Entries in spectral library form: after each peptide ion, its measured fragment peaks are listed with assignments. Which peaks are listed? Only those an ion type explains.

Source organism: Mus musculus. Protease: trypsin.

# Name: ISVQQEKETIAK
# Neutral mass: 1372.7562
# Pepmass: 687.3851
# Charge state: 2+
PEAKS
101.0713 | 181 "immonium Q"
129.1022 | 591 "y1-H2O"
130.0861 | 298 "y1-NH3"
147.1128 | 632 "y1"
159.1126 | 186 "internal SV-CO"
173.1285 | 263 "a2"
183.1129 | 125 "b2-H2O"
187.1075 | 133 "internal SV"
200.1389 | 138 "y2-H2O"
201.1232 | 617 "b2"
218.1499 | 805 "y2"
228.1341 | 200 "internal VQ"
257.1240 | 100 "internal QQ"
282.1809 | 359 "b3-H2O"
315.1667 | 128 "internal SVQ"
331.2333 | 142 "y3"
428.2491 | 82 "b4"
432.2810 | 208 "y4"
513.2684 | 88 "b9-H2O²⁺"
522.2676 | 74 "b9²⁺"
528.7868 | 425 "y9-H2O²⁺"
529.2816 | 574 "y9-NH3²⁺"
537.7933 | 298 "y9²⁺"
543.3128 | 74 "y5-H2O"
561.3230 | 190 "y5"
587.3266 | 619 "y10²⁺"
621.8404 | 108 "y11-H2O²⁺"
622.3309 | 150 "y11-NH3²⁺"
630.8431 | 999 "y11²⁺"
678.3856 | 144 "parent-H2O²⁺"
685.3541 | 84 "b6"
689.4192 | 317 "y6"
818.4618 | 408 "y7"
928.5029 | 173 "y8-H2O"
929.4888 | 263 "y8-NH3"
942.4873 | 157 "b8"
946.5208 | 554 "y8"
1025.5183 | 155 "b9-H2O"
1043.5323 | 239 "b9"
1056.5660 | 109 "y9-H2O"
1057.5519 | 317 "y9-NH3"
1074.5818 | 421 "y9"
1138.6117 | 86 "b10-H2O"
1156.6208 | 90 "b10"
1173.6450 | 207 "y10"
1227.6539 | 69 "b11"
1260.6669 | 105 "y11"
$$$$
Reliability: 0.99